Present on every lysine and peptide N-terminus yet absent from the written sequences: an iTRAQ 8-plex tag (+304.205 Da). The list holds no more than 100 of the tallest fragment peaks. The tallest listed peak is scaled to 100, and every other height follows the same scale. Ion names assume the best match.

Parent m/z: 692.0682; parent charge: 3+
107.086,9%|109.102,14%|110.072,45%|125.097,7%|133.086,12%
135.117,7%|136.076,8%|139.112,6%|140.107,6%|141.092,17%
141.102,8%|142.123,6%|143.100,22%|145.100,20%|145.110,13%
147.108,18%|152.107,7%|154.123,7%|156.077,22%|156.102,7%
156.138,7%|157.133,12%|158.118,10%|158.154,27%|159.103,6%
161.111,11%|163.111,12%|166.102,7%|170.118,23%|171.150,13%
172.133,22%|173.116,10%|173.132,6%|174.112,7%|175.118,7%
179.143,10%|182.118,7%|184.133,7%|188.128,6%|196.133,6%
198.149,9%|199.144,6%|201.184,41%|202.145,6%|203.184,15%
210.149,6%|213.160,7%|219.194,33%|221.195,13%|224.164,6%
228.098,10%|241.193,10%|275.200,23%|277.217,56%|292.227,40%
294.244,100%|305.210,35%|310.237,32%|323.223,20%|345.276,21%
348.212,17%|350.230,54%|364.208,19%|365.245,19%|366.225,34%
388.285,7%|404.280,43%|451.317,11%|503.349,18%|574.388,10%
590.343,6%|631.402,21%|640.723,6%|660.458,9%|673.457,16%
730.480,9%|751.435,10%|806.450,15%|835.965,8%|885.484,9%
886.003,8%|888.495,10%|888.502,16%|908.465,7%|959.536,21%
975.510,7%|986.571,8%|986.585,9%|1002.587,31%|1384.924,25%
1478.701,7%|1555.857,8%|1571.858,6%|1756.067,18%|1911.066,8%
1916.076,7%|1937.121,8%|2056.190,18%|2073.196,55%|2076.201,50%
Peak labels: none
Top candidate: no confident match
Measured neutral mass: 2073.183 Da

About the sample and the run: Organism(s): Homo sapiens. Sample details: material: wound scraping; clinical group: neuropathic diabetic foot ulcer. Proteolysis: trypsin. These spectra were measured on Q Exactive. Fragments with a clear isotope pattern were recalculated as singly charged ions.